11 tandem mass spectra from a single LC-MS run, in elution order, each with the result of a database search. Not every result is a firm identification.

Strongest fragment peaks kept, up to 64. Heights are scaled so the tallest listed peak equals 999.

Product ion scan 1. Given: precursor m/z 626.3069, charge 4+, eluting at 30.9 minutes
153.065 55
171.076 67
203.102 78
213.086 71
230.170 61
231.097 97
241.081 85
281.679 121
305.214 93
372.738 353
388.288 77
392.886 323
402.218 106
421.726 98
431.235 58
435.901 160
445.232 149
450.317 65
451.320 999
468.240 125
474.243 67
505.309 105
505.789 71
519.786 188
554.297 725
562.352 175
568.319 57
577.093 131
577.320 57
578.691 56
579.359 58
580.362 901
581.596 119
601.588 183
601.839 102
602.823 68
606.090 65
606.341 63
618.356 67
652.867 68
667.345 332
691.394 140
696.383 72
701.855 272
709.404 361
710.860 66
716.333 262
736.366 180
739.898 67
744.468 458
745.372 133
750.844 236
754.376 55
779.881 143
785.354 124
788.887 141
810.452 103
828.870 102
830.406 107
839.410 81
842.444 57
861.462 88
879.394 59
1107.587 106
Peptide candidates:
* [TMTpro]-SRLT[Phospho]PVS[Phospho]PESSSTEEK[TMTpro] (60%)
* [TMTpro]-S[Phospho]RLTPVS[Phospho]PESSSTEEK[TMTpro] (35%)
Same sequence; the site is what is uncertain.
Organism: Homo sapiens
Peak annotations under the best match:
  451.320 y(1)
  580.362 y(2)
  554.297 b(7)-H3PO4++
  744.468 b(4)-H3PO4
  709.404 y(3)
  372.738 b(4)-H3PO4++
  667.345 b(9)-H3PO4++
  716.333 b(9)++
  750.844 b(10)-H2O++
  519.786 b(6)++
  562.352 y(2)-H2O
  691.394 y(3)-H2O
  281.679 y(2)-H2O++
  1107.587 b(7)-H3PO4
  810.452 y(4)
  421.726 b(4)++
  231.097 int TE
  305.214 intact tag
  203.102 int TE-CO
  213.086 int TE-H2O
  602.823 b(8)-H3PO4++
  710.860 b(10)-H3PO4++
  842.444 b(4)
  754.376 b(11)-H3PO4++

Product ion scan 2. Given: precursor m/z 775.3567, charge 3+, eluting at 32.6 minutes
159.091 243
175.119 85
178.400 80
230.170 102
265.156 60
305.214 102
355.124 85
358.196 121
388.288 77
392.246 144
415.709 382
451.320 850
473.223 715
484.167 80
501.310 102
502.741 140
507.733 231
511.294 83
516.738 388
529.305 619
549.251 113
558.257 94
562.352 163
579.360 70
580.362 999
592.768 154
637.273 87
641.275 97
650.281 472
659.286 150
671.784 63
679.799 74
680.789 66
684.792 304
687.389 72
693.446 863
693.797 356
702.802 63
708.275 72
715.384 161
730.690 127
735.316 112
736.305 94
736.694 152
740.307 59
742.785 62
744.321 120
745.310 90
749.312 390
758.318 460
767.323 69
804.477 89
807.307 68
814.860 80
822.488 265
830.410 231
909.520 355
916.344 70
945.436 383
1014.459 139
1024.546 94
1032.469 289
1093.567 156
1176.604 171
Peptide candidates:
* [TMTpro]-SHWDDSTS[Phospho]DSELEK[TMTpro] (70%)
* [TMTpro]-SHWDDST[Phospho]SDSELEK[TMTpro] (20%)
* [TMTpro]-SHWDDS[Phospho]TSDSELEK[TMTpro] (5%)
Same sequence; the site is what is uncertain.
Organism: Homo sapiens
Peak annotations under the best match:
  580.362 y(2)
  693.446 y(3)
  451.320 y(1)
  473.223 b(5)++
  529.305 b(2)
  516.738 b(6)++
  945.436 b(5)
  415.709 b(4)++
  909.520 y(5)
  1032.469 b(6)
  822.488 y(4)
  159.091 imm. W
  507.733 b(6)-H2O++
  830.410 b(4)
  562.352 y(2)-H2O
  715.384 b(3)
  1093.567 y(7)-H3PO4
  659.286 b(9)-H3PO4++
  392.246 b(1)
  1014.459 b(6)-H2O
  358.196 b(3)++
  501.310 a(2)
  305.214 intact tag
  1024.546 y(6)
  558.257 b(7)-H2O++
  804.477 y(4)-H2O
  511.294 b(2)-H2O
  708.275 b(9)++
  687.389 a(3)
  767.323 b(11)-H3PO4++
  807.307 b(11)-H2O++
  702.802 b(10)-H3PO4++
  742.785 b(10)-H2O++
  265.156 b(2)++

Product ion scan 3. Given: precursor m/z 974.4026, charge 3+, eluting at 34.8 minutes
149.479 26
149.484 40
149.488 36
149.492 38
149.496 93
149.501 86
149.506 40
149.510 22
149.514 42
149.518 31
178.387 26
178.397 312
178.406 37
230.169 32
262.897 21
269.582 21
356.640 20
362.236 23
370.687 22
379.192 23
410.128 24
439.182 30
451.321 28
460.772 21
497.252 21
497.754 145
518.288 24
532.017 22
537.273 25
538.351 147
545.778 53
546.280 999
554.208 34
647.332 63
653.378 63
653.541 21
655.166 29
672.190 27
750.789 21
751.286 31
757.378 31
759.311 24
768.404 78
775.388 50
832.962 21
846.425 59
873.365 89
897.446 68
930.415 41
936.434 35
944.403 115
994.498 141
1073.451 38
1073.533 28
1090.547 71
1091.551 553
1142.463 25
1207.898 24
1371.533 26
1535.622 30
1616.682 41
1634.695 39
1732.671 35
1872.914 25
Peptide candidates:
* [TMTpro]-GSS[Phospho]EQAES[Phospho]DNM[Oxidation]DVPPEDDSK[TMTpro] (50%)
* [TMTpro]-GS[Phospho]SEQAES[Phospho]DNM[Oxidation]DVPPEDDSK[TMTpro] (45%)
Same sequence; the site is what is uncertain.
Organism: Homo sapiens
Peak annotations under the best match:
  546.280 y(7)++
  1091.551 y(7)
  538.351 y(2)
  497.754 y(6)++
  994.498 y(6)
  944.403 b(6)
  873.365 b(5)
  768.404 y(4)
  897.446 y(5)
  653.378 y(3)
  647.332 b(4)-H3PO4
  846.425 b(6)-H3PO4
  775.388 b(5)-H3PO4
  1073.451 b(7)
  1732.671 b(13)-H3PO4
  554.208 int PPEDD
  439.182 int PPED
  451.321 y(1)
  1073.533 y(7)-H2O
  1371.533 b(10)-H3PO4
  1142.463 b(8)-H3PO4
  537.273 y(7)-H2O++
  518.288 b(3)-H3PO4
  362.236 b(1)

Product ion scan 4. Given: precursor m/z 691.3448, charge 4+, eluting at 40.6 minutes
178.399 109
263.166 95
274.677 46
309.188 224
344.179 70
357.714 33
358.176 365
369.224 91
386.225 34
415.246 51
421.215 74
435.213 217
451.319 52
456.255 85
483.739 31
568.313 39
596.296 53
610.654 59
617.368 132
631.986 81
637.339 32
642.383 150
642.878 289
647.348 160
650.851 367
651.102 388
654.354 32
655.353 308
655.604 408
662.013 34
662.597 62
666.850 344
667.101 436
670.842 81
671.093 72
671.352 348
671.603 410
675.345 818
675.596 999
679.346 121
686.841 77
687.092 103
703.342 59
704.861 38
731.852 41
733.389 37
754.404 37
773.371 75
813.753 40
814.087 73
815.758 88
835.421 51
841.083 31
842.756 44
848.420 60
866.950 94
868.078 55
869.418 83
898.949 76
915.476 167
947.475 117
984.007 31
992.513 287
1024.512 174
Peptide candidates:
* [TMTpro]-SRS[Phospho]PGPPQVDGTPTM[Oxidation]SLERPPR (98%)
Molecular formula: C107[13C]7H190N33[15N]2O40PS | Mass error: -1.5 ppm | Explained intensity: 59% | Bonds covered: 9 of 21 | Organism: Homo sapiens | Stretches of unproven order: S1-R2, P4-G5, P7-Q8, V9-D10, T12-E18, P20-R22
Peak annotations:
  675.596 prec-CH4SO++++ iso1
  675.345 prec-CH4SO++++
  667.101 prec-H3PO4++++ iso1
  358.176 b(3)++
  666.850 prec-H3PO4++++
  992.513 y(19)-CH4SO++
  309.188 b(3)-H3PO4++
  435.213 b(5)++
  1024.512 y(19)++
  915.476 y(17)-CH4SO++
  647.348 y(12)-CH4SO++
  617.368 b(3)-H3PO4
  679.346 y(12)++
  947.475 y(17)++
  687.092 prec-NH3++++
  263.166 y(4)++
  866.950 y(16)-CH4SO++
  369.224 y(3)
  869.418 b(5)
  631.986 y(17)+++
  686.841 prec-H2O++++
  898.949 y(16)++
  773.371 b(12)-H2O++
  703.342 b(10)++
  596.296 b(8)++
  274.677 b(2)++
  731.852 b(11)++
  733.389 b(12)-H3PO4++
  386.225 b(5)-H3PO4++
  357.714 b(4)-H3PO4++
  637.339 y(5)-NH3
  654.354 b(10)-H3PO4++
  483.739 b(6)++

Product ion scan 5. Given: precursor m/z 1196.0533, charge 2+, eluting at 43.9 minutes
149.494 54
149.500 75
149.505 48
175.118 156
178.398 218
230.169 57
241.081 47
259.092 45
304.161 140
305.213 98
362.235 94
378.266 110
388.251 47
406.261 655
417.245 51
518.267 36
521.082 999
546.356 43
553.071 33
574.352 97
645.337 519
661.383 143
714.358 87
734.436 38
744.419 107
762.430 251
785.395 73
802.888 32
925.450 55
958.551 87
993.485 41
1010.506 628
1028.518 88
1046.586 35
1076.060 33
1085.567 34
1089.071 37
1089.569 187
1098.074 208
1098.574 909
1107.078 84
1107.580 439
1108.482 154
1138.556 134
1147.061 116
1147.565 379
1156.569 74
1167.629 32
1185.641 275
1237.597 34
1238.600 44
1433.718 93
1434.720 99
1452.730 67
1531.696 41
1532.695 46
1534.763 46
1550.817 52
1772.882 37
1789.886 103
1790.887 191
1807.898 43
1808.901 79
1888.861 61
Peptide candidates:
* [TMTpro]-TPASTPVSGT[Phospho]PQAS[Phospho]PMIER (70%)
* [TMTpro]-TPASTPVS[Phospho]GTPQAS[Phospho]PMIER (30%)
Same sequence; the site is what is uncertain.
Organism: Homo sapiens
Peak annotations under the best match:
  406.261 b(1)
  1010.506 y(9)-H3PO4
  645.337 y(5)
  1185.641 b(10)-H3PO4
  762.430 b(5)
  175.118 y(1)
  1108.482 y(9)
  661.383 b(4)
  304.161 y(2)
  1147.061 prec-H3PO4++
  378.266 a(1)
  744.419 b(5)-H2O
  305.213 intact tag
  574.352 b(3)
  958.551 b(7)
  714.358 y(6)-H3PO4
  785.395 y(7)-H3PO4
  417.245 y(3)
  1532.695 y(14)-H3PO4 iso1
  546.356 a(3)
  1531.696 y(14)-H3PO4
  734.436 a(5)

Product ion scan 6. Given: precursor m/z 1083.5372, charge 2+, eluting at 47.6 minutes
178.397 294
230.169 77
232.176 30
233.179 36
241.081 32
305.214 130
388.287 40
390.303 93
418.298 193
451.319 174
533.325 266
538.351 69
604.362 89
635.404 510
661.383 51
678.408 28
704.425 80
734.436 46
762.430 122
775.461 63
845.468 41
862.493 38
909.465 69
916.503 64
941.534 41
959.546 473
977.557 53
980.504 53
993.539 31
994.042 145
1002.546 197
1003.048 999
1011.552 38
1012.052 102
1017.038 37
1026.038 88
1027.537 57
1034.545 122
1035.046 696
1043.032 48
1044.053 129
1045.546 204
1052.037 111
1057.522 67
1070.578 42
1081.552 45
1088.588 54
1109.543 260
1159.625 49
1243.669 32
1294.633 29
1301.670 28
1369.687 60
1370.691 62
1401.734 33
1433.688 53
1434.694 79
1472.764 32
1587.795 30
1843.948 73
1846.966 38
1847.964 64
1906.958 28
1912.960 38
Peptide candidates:
* [TMTpro]-IDAGTM[Oxidation]AEPSAS[Phospho]PSK[TMTpro] (98%)
Molecular formula: C76[13C]14H151N18[15N]4O34PS | Mass error: +1.2 ppm | Explained intensity: 48% | Bonds covered: 11 of 14 | Organism: Homo sapiens | Stretches of unproven order: P9-S12
Peak annotations:
  635.404 y(3)
  959.546 y(7)-H3PO4
  533.325 b(2)
  1109.543 b(8)
  1045.546 b(8)-CH4SO
  418.298 b(1)
  451.319 y(1)
  305.214 intact tag
  762.430 b(5)
  1034.545 prec-H3PO4++
  390.303 a(1)
  604.362 b(3)
  704.425 y(4)-H3PO4
  1434.694 b(12)-H3PO4 iso1
  909.465 b(6)
  538.351 y(2)
  1057.522 y(7)
  916.503 b(7)-CH4SO
  775.461 y(5)-H3PO4
  1088.588 y(8)-H3PO4
  1433.688 b(12)-H3PO4
  980.504 b(7)
  661.383 b(4)
  1159.625 y(9)-H3PO4
  734.436 a(5)
  1081.552 a(8)
  845.468 b(6)-CH4SO
  862.493 y(6)-H3PO4

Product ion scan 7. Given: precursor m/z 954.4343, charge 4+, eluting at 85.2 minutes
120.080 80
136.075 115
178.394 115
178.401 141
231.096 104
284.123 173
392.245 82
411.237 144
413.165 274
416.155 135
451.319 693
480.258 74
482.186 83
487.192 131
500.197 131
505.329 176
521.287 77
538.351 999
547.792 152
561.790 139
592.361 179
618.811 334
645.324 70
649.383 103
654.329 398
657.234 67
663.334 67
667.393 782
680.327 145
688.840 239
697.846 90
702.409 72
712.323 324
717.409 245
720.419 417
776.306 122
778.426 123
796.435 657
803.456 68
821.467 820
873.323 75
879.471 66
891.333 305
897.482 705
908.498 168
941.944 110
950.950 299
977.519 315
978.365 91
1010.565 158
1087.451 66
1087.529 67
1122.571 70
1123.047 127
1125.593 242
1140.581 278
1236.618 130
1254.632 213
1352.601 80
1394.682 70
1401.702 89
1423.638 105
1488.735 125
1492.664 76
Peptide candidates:
* [TMTpro]-SLSQTSS[Phospho]YNASMADSPGEESFEDLTEESK[TMTpro] (95%)
Molecular formula: C144[13C]14H247N34[15N]4O66PS | Mass error: +3.5 ppm | Explained intensity: 71% | Bonds covered: 19 of 28 | Organism: Homo sapiens | Stretches of unproven order: S7-N9, S11-S15, P16-E19
Peak annotations:
  538.351 y(2)
  821.467 b(5)
  667.393 y(3)
  897.482 y(5)
  451.319 y(1)
  796.435 y(4)
  720.419 b(4)
  618.811 y(8)-H2O++
  977.519 b(7)-H3PO4
  950.950 y(14)++
  1140.581 b(8)-H3PO4
  413.165 int PGEE
  1125.593 y(7)
  1254.632 y(8)
  592.361 b(3)
  505.329 b(2)
  284.123 int PGE
  908.498 b(6)
  1010.565 y(6)
  500.197 int PGEES
  1236.618 y(8)-H2O
  1488.735 y(10)
  778.426 y(4)-H2O
  136.075 imm. Y
  941.944 y(14)-H2O++
  1423.638 b(10)
  231.096 int TE
  649.383 y(3)-H2O
  1401.702 y(9)
  392.245 b(1)
  120.080 imm. F
  1352.601 b(9)
  1492.664 b(11)-H2O
  702.409 b(4)-H2O
  803.456 b(5)-H2O
  879.471 y(5)-H2O

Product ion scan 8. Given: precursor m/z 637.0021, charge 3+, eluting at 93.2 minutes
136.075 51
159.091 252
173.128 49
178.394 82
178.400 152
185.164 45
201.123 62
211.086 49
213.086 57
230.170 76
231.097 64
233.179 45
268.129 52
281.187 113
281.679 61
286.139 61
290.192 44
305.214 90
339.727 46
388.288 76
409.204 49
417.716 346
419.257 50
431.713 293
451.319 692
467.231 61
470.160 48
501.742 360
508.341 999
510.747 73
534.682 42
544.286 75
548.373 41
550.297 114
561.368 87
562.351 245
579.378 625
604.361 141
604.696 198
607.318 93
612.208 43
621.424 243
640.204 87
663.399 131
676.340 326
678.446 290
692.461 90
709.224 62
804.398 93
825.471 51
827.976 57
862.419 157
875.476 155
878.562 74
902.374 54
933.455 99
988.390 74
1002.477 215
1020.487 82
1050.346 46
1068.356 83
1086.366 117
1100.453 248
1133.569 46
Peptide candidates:
* [TMTpro]-NMGS[Phospho]WASLVQK[TMTpro] (99%)
Molecular formula: C69[13C]14H136N17[15N]4O25PS | Mass error: +1.0 ppm | Explained intensity: 41% | Bonds covered: 7 of 10 | Organism: Homo sapiens | Stretches of unproven order: S4-A6, S7-L8
Peak annotations:
  451.319 y(1)
  579.378 y(2)
  676.340 b(4)-H3PO4
  678.446 y(3)
  159.091 imm. W
  1100.453 b(7)-H2O
  562.351 y(2)-NH3
  862.419 b(5)-H3PO4
  550.297 b(2)
  933.455 b(6)-H3PO4
  607.318 b(3)
  305.214 intact tag
  561.368 y(2)-H2O
  1020.487 b(7)-H3PO4
  878.562 y(5)
  281.679 y(2)-NH3++
  419.257 b(1)
  339.727 y(3)++
  1133.569 b(8)-H3PO4
  290.192 y(2)++

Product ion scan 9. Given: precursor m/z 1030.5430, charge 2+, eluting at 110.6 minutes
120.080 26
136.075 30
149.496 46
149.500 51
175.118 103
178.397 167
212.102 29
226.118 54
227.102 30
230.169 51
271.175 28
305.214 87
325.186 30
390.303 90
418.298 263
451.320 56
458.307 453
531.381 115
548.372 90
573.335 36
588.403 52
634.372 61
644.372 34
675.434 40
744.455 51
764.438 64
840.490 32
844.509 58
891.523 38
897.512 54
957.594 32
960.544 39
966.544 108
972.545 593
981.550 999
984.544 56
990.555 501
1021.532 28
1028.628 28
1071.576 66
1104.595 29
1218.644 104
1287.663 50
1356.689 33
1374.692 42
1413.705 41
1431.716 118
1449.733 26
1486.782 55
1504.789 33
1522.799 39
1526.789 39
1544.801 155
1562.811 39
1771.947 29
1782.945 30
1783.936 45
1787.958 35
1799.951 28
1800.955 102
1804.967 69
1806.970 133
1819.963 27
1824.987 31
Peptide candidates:
* [TMTpro]-LLGSS[Phospho]FSSGPVADGIIR (98%)
Molecular formula: C82[13C]7H148N21[15N]2O30P | Mass error: +1.9 ppm | Explained intensity: 52% | Bonds covered: 13 of 16 | Organism: Homo sapiens | Stretches of unproven order: P10-V11, G14-I16
Peak annotations:
  981.550 prec-H3PO4++
  458.307 y(4)
  418.298 b(1)
  1544.801 y(16)-H3PO4
  1431.716 y(15)-H3PO4
  531.381 b(2)
  1218.644 y(12)
  175.118 y(1)
  390.303 a(1)
  305.214 intact tag
  1071.576 y(11)
  984.544 y(10)
  897.512 y(9)
  588.403 b(3)
  744.455 b(5)-H3PO4
  1287.663 y(13)-H3PO4
  1374.692 y(14)-H3PO4
  675.434 b(4)
  891.523 b(6)-H3PO4
  573.335 y(5)
  644.372 y(6)
  1504.789 b(13)-H3PO4
  840.490 y(8)
  325.186 int GPVA
  1021.532 prec-H2O++
  271.175 y(2)-NH3
  120.080 imm. F

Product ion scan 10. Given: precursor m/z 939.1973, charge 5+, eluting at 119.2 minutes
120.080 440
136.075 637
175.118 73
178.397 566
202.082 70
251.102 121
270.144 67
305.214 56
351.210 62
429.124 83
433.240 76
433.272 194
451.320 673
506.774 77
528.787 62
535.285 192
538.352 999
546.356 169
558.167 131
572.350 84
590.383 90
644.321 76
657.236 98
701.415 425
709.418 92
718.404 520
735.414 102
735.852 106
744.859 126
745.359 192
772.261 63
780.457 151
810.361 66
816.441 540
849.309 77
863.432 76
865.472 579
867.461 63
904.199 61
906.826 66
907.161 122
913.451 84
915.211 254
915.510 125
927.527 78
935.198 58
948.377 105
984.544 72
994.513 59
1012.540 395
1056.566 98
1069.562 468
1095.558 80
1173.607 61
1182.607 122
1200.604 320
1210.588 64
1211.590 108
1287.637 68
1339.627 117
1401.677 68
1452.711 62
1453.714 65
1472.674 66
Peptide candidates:
* [TMTpro]-QLGDFFGMSNSYAEC[Carbamidomethyl]YPATM[Oxidation]DDMAVDS[Phospho]DEEVDYSK[TMTpro] (65%)
* [TMTpro]-QLGDFFGMSNS[Phospho]YAEC[Carbamidomethyl]YPATM[Oxidation]DDMAVDSDEEVDYSK[TMTpro] (10%)
* [TMTpro]-QLGDFFGMSNSYAEC[Carbamidomethyl]YPAT[Phospho]M[Oxidation]DDMAVDSDEEVDYSK[TMTpro] (5%)
Same sequence; the site is what is uncertain.
Organism: Homo sapiens
Peak annotations under the best match:
  538.352 y(2)
  451.320 y(1)
  136.075 imm. Y
  865.472 b(5)
  816.441 y(4)
  718.404 b(4)
  1069.562 b(7)
  120.080 imm. F
  701.415 y(3)
  1012.540 b(6)
  1200.604 b(8)
  433.272 b(1)
  546.356 b(2)
  915.510 y(5)
  251.102 int SY
  984.544 a(6)
  202.082 int SN
  1287.637 b(9)
  1401.677 b(10)
  270.144 int PAT
  1472.674 y(10)-H3PO4
  351.210 y(3)++
  305.214 intact tag

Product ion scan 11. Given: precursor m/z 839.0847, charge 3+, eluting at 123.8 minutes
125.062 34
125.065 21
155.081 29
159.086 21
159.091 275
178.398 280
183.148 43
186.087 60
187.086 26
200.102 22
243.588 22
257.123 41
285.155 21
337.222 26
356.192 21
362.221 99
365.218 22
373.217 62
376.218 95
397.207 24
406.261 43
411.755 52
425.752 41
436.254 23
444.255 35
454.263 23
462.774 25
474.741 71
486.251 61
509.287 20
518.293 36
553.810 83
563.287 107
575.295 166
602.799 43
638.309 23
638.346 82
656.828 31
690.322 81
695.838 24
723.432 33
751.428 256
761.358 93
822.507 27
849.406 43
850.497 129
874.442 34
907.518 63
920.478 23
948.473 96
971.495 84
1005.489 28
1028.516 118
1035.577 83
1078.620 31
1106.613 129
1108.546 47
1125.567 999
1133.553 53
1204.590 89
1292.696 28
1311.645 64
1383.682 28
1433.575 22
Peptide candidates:
* [TMTpro]-TYS[Phospho]LVGQAWPGPLADMAPTR (98%)
Molecular formula: C104[13C]7H173N26[15N]2O34PS | Mass error: +0.8 ppm | Explained intensity: 74% | Bonds covered: 15 of 19 | Organism: Homo sapiens | Stretches of unproven order: Y2-L4, P18-R20
Peak annotations:
  1125.567 y(11)
  159.091 imm. W
  751.428 b(4)-H3PO4
  575.295 y(5)
  850.497 b(5)-H3PO4
  1106.613 b(8)-H3PO4
  1028.516 y(10)
  563.287 y(11)++
  948.473 b(5)
  761.358 y(7)
  1204.590 b(8)
  971.495 y(9)
  1035.577 b(7)-H3PO4
  638.346 b(3)-H3PO4
  690.322 y(6)
  1311.645 y(12)
  907.518 b(6)-H3PO4
  373.217 y(3)
  486.251 y(9)++
  186.087 int GQ
  1133.553 b(7)
  1108.546 y(11)-NH3
  849.406 b(4)
  406.261 b(1)
  257.123 int GQA
  444.255 y(4)
  874.442 y(8)
  155.081 int PG
  1005.489 b(6)
  1292.696 b(9)-H3PO4
  397.207 int PLAD
  920.478 a(5)
  436.254 int PGPLA
  365.218 int PGPL
  200.102 int QA
  285.155 int VGQ
  356.192 y(3)-NH3

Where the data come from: The sample was obtained from Homo sapiens. Conditions of this sample: extract: phosphopeptide enrichment (Fe-NTA). Protease: trypsin. Instrument and fragmentation method: Orbitrap Fusion Lumos, HCD.